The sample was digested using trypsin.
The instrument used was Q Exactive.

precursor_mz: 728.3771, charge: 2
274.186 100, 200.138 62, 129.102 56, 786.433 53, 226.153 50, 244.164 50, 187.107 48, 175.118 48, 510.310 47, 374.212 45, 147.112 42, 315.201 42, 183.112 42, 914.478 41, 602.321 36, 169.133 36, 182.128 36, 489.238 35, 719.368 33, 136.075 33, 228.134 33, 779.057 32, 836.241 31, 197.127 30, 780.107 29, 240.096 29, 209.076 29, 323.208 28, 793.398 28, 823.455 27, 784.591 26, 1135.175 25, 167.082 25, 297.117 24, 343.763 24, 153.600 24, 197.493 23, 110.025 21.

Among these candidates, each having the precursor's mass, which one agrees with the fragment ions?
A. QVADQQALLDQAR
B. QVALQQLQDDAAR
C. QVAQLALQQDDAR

A fits best. The number of matched b and y ions is 5 for A, 2 for B and 2 for C.

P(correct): 99%
Fragment annotation: y1 175.118 | a2 200.138 | b2 228.134 | y3 374.212 | y4 489.238 | y5 602.321 | precursor-H2O 2+ 719.368